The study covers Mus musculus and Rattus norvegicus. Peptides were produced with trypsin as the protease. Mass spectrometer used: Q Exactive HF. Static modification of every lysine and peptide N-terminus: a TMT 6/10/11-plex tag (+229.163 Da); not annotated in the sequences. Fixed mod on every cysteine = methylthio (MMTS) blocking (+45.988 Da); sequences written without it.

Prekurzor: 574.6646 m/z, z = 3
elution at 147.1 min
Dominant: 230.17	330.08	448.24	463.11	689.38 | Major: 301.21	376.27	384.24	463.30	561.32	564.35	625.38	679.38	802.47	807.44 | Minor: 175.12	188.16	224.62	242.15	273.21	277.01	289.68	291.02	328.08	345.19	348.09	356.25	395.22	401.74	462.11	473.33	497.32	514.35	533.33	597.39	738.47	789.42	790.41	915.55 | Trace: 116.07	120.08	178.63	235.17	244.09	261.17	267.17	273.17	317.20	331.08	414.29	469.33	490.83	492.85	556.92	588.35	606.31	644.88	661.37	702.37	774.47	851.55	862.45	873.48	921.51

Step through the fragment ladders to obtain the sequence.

Neutral precursor mass: 1720.972 Da, from m/z 574.6646 at charge 3+.

y ladder from the C-terminus, baseline water + proton = 19.018:
y1 376.27: +357.25 = K(+229.16)
y2 463.30: +87.03 = S
y3 564.35: +101.05 = T
y4 679.38: +115.03 = D
y5 807.44: +128.06 = Q
Remaining mass between the last y ion and MH+: 914.54 = a gap (residues unknown)

The b series is read from the N-terminus and starts from a proton (1.007):
b1 301.21: +300.20 = A with the terminal +229.16
b2 448.24: +147.03 = M(+15.99)
b3 561.32: +113.08 = L/I
b4 689.38: +128.06 = Q
b5 802.47: +113.09 = L/I
b6 915.55: +113.08 = L/I

Match = AM(+15.99)LQLLQDTSK, mass (calc.) = 1720.980 Da. The ladders do not distinguish L from I.

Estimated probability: 99%
Fragment ions: 448.24 b2; 230.17 whole tag; 689.38 b4; 802.47 b5; 301.21 b1; 679.38 y4; 376.27 y1; 564.35 y3; 807.44 y5; 463.30 y2; 625.38 b4-CH4SO; 384.24 b2-CH4SO; 561.32 b3; 497.32 b3-CH4SO; 790.41 y5-NH3; 533.33 a3; 915.55 b6; 273.21 a1; 395.22 y5-H2O 2+; 738.47 b5-CH4SO; 242.15 internal LQ; 789.42 y5-H2O; 661.37 y4-H2O; 851.55 b6-CH4SO; 774.47 a5; 244.09 internal QD